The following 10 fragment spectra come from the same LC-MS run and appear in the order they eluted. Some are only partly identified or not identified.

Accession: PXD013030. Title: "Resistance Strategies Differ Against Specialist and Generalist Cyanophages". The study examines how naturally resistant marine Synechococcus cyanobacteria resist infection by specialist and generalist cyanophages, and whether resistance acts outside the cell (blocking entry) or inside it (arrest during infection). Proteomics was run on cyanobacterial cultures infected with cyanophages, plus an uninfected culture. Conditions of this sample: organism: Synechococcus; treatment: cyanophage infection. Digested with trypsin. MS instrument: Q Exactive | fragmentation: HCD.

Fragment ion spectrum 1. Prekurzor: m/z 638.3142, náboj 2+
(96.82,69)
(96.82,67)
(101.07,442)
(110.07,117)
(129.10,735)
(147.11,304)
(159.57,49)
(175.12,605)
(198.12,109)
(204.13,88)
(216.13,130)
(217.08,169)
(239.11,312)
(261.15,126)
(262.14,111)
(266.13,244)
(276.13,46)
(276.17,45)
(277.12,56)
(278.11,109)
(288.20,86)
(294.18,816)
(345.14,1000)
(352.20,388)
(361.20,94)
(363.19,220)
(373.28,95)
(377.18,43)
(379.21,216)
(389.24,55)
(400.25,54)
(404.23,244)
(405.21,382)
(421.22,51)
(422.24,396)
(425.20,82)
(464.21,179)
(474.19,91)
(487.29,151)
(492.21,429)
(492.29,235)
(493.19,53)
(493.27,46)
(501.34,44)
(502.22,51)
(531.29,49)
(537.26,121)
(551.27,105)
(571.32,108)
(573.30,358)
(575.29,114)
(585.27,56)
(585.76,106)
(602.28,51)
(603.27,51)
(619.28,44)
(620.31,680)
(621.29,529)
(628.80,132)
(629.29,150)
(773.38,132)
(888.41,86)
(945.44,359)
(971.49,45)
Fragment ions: 175.12 is y1 | 101.07 is imm Q | 945.44 is y9 | 464.21 is y9-H2O²⁺ | 487.29 is y4 | 629.29 is prec-NH3²⁺ | 628.80 is prec-H2O²⁺ | 773.38 is y7 | 537.26 is y10²⁺ | 288.20 is y2 | 888.41 is y8 | 502.22 is b6
Suggested sequence: GGSKGDGNDQAIR isolated at M+1 (good, 90%)
Modifications: none
Monoisotopic mass: 1273.6011 Da
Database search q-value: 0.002
Residues the ladder does not order: G1-S3, G7-D9, Q10-A11

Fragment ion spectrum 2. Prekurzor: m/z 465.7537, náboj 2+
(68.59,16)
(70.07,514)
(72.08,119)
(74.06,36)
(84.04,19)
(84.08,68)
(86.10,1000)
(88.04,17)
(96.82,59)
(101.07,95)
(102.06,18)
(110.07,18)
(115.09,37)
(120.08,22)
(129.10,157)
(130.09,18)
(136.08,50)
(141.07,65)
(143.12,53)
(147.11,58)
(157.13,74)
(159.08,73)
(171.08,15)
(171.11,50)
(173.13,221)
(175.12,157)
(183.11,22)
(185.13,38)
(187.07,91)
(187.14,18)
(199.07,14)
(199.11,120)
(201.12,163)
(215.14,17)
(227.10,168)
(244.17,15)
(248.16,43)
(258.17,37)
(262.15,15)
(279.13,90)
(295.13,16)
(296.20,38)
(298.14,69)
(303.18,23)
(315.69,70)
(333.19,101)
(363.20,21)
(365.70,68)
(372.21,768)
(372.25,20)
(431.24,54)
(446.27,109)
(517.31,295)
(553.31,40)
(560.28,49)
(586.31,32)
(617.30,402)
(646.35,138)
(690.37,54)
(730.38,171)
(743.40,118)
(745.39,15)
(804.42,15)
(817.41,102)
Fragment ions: 86.10 is imm L/I | 617.30 is y5 | 173.13 is a2 | 730.38 is y6 | 201.12 is b2 | 175.12 is y1 | 817.41 is y7 | 101.07 is imm Q | 365.70 is y6²⁺ | 431.24 is y3 | 560.28 is y4 | 296.20 is b3-H2O | 303.18 is y2 | 183.11 is b2-H2O | 84.04 is imm E-H2O | 102.06 is imm E
Suggested sequence: LSLGEQQR (firm, 99%)
Modifications: none
Monoisotopic mass: 929.4930 Da
Mass error: -0.2 ppm
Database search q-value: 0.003
Residues the ladder does not order: none

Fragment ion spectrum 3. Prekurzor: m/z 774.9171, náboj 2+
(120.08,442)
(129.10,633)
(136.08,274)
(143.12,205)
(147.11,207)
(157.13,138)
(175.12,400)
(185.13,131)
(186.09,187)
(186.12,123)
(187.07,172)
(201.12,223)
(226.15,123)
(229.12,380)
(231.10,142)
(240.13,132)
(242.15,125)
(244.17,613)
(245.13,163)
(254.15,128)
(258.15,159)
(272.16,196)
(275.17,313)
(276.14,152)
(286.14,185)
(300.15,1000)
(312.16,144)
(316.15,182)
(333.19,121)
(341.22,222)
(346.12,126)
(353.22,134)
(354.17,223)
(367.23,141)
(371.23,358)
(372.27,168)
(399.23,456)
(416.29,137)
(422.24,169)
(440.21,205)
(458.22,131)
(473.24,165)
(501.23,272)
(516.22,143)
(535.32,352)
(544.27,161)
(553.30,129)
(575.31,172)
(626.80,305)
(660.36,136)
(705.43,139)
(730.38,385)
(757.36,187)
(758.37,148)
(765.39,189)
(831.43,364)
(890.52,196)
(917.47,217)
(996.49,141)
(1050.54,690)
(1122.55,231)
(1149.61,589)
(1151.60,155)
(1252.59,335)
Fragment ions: 300.15 is b3 | 1050.54 is y9 | 129.10 is y1-H2O | 244.17 is y2 | 1149.61 is y10 | 399.23 is b4 | 229.12 is b2 | 371.23 is a4 | 535.32 is y4 | 136.08 is imm Y | 201.12 is a2 | 147.11 is y1 | 890.52 is y8 | 272.16 is a3 | 286.14 is DAV internal | 575.31 is y10²⁺ | 372.27 is y3 | 996.49 is b10-NH3 | 705.43 is y6 | 660.36 is y12²⁺ | 242.15 is AAV internal | 226.15 is y2-H2O
Suggested sequence: LDAVVC[+57.0215]NAAVYKPK isolated at M+1 (firm, 99%)
Modifications: carbamidomethylation on C6
Monoisotopic mass: 1546.8177 Da
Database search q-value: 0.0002
Residues the ladder does not order: L1-D2, N7-A8, A9-V10

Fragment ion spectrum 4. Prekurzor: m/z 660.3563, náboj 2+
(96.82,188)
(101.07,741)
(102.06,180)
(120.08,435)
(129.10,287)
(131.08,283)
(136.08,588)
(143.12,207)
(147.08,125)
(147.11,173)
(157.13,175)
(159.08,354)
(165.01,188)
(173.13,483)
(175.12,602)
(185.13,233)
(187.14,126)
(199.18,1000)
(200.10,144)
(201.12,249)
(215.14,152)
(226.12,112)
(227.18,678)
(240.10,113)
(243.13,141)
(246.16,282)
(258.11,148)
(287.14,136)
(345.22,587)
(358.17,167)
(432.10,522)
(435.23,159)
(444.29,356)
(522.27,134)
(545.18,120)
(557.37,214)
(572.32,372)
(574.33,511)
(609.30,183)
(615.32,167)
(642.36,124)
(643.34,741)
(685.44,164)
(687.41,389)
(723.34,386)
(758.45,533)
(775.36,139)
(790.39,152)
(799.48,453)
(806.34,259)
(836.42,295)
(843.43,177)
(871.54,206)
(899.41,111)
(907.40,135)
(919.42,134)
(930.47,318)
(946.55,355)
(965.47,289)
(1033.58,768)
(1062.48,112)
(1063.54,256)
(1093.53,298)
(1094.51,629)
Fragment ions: 1033.58 is y9 | 101.07 is imm Q | 175.12 is y1 | 345.22 is y3 | 799.48 is y7 | 120.08 is imm F | 572.32 is y10-H2O²⁺ | 444.29 is y4 | 946.55 is y8 | 159.08 is b2 | 131.08 is a2 | 246.16 is y2 | 557.37 is y5 | 685.44 is y6 | 287.14 is b3
Suggested sequence: SAQSFNQLVVAR (firm, 99%)
Modifications: none
Monoisotopic mass: 1318.6993 Da
Mass error: -1.0 ppm
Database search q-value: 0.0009
Residues the ladder does not order: S1-A2

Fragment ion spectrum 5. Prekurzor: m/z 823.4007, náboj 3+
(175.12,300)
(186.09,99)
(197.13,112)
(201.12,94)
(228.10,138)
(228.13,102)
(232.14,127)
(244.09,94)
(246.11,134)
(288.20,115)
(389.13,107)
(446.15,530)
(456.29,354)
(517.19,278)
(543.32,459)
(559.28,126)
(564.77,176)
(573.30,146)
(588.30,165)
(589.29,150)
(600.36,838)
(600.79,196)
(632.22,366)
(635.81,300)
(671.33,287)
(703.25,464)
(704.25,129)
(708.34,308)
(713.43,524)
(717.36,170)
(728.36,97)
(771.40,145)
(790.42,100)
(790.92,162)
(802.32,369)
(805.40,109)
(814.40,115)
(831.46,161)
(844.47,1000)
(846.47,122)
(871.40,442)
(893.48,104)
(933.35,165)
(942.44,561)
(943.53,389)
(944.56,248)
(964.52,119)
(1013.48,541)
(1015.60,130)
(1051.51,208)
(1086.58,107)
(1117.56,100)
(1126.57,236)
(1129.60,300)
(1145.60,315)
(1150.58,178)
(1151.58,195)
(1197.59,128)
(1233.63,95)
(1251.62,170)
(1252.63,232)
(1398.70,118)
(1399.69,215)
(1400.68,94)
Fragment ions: none
Suggested sequence: no peptide assigned

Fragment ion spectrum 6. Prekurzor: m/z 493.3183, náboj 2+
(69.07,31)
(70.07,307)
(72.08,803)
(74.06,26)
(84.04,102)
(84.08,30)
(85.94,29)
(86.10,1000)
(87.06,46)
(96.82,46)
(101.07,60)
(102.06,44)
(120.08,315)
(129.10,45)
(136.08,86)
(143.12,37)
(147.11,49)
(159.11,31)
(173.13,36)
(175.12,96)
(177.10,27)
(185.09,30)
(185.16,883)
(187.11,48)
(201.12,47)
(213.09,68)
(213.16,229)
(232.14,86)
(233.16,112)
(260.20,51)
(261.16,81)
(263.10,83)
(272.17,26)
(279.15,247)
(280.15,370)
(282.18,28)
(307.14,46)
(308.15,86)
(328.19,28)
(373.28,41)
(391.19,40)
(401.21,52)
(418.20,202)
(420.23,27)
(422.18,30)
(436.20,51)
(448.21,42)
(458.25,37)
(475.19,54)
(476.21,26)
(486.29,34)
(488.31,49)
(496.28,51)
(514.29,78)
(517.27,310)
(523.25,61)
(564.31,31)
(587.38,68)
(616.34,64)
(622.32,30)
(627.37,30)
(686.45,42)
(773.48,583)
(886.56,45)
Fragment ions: 86.10 is imm L/I | 185.16 is a2 | 72.08 is imm V | 773.48 is y7 | 213.16 is b2 | 587.38 is y5 | 260.20 is y2 | 488.31 is y4 | 147.11 is y1 | 187.11 is SV internal | 201.12 is IS internal | 129.10 is y1-H2O | 886.56 is y8 | 686.45 is y6 | 373.28 is y3 | 173.13 is IS-CO internal | 159.11 is SV-CO internal | 84.08 is imm K-NH3 | 282.18 is b3-H2O | 328.19 is VDL internal
Suggested sequence: VISVVDLLK (firm, 99%)
Modifications: none
Monoisotopic mass: 984.6219 Da
Mass error: +0.1 ppm
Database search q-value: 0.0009
Residues the ladder does not order: none

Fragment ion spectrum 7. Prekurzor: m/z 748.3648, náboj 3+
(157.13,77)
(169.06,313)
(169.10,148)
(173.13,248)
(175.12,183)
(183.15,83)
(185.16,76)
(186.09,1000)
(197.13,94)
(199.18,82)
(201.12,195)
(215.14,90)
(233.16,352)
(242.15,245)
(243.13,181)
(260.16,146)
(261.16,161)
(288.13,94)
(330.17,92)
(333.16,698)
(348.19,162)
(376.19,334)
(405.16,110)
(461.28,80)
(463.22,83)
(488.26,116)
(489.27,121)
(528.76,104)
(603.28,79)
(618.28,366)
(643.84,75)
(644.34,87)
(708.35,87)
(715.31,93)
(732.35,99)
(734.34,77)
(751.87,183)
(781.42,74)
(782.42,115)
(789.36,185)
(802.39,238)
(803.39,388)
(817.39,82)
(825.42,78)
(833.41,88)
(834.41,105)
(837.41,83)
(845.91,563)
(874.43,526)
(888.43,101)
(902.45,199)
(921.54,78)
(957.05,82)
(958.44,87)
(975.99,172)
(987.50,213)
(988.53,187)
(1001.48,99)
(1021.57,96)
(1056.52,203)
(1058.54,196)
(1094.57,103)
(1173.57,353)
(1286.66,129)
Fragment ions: 242.15 is b3 | 1056.52 is y10 | 789.36 is y7 | 175.12 is y1 | 488.26 is y5 | 528.76 is y10²⁺ | 888.43 is y8 | 603.28 is y6
Suggested sequence: AGLDQEQSFPLPAVWDGAGQR isolated at M+1 (fair, 75%) or AGLDQEQ[+0.9840]SFPLPAVWDGAGQR (speculative, 5%) or AGLDQ[+0.9840]EQSFPLPAVWDGAGQR (speculative, 5%)
The 1 Da shift has two readings: isotope or deamidation.

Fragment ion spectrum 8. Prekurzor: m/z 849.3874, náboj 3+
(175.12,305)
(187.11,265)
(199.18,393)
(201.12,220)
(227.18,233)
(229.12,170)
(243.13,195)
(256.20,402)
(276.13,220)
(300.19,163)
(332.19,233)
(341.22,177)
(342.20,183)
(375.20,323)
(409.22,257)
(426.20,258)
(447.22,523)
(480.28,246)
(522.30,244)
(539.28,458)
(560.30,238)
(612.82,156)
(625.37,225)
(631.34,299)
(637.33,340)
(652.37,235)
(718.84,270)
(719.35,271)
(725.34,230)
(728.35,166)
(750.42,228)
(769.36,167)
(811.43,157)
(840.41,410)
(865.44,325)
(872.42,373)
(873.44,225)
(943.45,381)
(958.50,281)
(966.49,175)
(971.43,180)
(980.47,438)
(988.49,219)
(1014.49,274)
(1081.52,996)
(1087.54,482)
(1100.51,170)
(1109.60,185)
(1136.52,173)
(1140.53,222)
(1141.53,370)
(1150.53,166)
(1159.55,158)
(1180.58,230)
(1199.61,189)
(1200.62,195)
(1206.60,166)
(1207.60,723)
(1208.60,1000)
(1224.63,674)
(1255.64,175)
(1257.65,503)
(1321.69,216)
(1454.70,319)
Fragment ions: 1081.52 is y9 | 980.47 is y8 | 637.33 is y5 | 865.44 is y7 | 175.12 is y1 | 187.11 is b2 | 409.22 is y3 | 522.30 is y4 | 1180.58 is y10 | 750.42 is y6 | 300.19 is b3
Suggested sequence: SVLEESGGFN[+0.9840]EDTVTDDLDLSFR (tentative, 50%) or SVLEESGGFNEDTVTDDLDLSFR isolated at M+1 (speculative, 35%)
The 1 Da shift has two readings: isotope or deamidation.

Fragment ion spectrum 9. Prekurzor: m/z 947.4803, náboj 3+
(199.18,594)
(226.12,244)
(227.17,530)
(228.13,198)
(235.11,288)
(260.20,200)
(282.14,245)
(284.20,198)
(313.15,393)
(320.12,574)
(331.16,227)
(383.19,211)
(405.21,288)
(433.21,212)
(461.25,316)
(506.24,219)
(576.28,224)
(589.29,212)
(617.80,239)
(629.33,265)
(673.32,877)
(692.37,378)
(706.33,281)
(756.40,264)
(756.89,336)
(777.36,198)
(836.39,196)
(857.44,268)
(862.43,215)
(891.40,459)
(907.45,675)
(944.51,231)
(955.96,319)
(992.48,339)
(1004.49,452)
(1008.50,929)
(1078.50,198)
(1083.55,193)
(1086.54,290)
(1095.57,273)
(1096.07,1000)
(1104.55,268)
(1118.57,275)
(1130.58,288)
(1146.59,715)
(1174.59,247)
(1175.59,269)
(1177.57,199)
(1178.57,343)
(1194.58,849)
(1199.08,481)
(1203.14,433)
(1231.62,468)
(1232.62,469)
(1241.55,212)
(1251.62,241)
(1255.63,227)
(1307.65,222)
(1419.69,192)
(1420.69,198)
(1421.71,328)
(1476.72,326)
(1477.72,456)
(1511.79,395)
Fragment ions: 1008.50 is y9 | 1194.58 is y10 | 199.18 is a2 | 227.17 is b2 | 692.37 is y6 | 1178.57 is b11 13C | 1421.71 is y12 | 1130.58 is y10-CH4SO | 260.20 is y2 | 1177.57 is b11
Suggested sequence: ILYSTDDVAQAGALNLWTSQGM[+15.9949]EVLK isolated at M+1 (good, 90%)
Modifications: oxidation on M22
Monoisotopic mass: 2838.4110 Da
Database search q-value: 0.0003
Residues the ladder does not order: Y3-A11, G12-L14, N15-L16, T18-Q20, G21-V24, L25-K26

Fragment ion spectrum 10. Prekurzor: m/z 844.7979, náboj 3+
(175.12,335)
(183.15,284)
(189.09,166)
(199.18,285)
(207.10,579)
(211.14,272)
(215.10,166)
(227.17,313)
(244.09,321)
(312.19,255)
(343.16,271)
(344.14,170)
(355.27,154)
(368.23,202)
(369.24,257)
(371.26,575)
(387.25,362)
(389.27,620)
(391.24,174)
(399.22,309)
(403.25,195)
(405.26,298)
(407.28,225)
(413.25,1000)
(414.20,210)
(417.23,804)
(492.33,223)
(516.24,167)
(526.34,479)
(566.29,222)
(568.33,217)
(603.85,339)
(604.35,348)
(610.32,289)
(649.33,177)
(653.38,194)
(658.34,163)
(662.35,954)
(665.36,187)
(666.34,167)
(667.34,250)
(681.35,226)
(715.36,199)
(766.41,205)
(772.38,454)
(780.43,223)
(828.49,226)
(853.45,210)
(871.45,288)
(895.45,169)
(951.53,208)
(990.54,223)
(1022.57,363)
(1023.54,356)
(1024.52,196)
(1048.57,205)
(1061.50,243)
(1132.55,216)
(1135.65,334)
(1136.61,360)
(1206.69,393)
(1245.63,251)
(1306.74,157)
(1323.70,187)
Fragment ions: 413.25 is b3 | 417.23 is y4 | 207.10 is y2 | 526.34 is b4 | 772.38 is y9 | 1206.69 is b11 | 1022.57 is b9 | 1135.65 is b10 | 227.17 is b2 | 399.22 is y4-H2O | 610.32 is PDNVAL internal | 871.45 is y10 | 199.18 is a2 | 343.16 is VDQ internal | 312.19 is PLT internal | 414.20 is AVDQ internal | 951.53 is b8 | 715.36 is y8 | 189.09 is y2-H2O | 658.34 is y7
Suggested sequence: ILWLPDNVALAVDQIVGGGPSPLTS (firm, 99%)
Modifications: none
Monoisotopic mass: 2531.3635 Da
Mass error: +3.3 ppm
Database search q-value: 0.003
Residues the ladder does not order: P5-V8, V12-I15, G19-S21, P22-L23, T24-S25